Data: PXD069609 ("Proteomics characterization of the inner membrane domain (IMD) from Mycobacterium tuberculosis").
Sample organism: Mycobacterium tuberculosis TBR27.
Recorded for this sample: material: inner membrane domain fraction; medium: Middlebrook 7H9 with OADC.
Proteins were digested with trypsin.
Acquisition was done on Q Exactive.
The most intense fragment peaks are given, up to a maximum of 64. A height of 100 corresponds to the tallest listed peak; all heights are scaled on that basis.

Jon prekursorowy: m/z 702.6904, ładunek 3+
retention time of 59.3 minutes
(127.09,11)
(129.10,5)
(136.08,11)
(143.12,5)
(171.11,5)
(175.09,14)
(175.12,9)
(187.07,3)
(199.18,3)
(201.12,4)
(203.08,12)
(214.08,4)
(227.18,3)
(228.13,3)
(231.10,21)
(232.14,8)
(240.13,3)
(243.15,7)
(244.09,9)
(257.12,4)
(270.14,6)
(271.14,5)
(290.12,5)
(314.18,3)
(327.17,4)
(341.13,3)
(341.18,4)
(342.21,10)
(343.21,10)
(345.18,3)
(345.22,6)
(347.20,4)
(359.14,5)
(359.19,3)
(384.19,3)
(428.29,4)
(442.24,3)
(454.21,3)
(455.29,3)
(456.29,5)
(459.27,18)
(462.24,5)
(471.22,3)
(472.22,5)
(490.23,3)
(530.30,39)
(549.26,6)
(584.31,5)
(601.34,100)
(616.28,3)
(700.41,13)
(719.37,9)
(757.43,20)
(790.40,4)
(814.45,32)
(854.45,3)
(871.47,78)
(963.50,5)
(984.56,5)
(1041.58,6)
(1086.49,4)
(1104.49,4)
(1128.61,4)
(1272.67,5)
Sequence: AMSSLGSSLGSSGLGGGVAANLGR - confident, 99%
Monoisotopic mass: 2105.0535 Da
Error: -2.0 ppm
Source protein: PPE family protein PPE18 (PPE18, L7N675)
Observed mass: 2105.049 Da
Interpreted peaks:
143.12  int. LG-CO
171.11  int. LG
175.09  a2
175.12  y1
201.12  int. SL
203.08  b2
228.13  int. NL
232.14  y2
257.12  int. AAN
271.14  int. GGGV
290.12  b3
345.18  int. SSLG
345.22  y3
359.14  b4-H2O
442.24  y4-NH3
459.27  y4
472.22  b5-H2O
490.23  b5
530.30  y5
584.31  y6-NH3
601.34  y6
616.28  b7-H2O
700.41  y7
757.43  y8
814.45  y9
854.45  y10-NH3
871.47  y10
984.56  y11
1041.58  y12
1104.49  b13-H2O
1128.61  y13
1272.67  y15
Probably co-isolated: DGAPLMYDETGYAGLSDTAR, charge 3, m/z 701.65; its peaks: b3 244.09, y3 347.20, y4 462.24, y5 549.26, y7 719.37, y8 790.40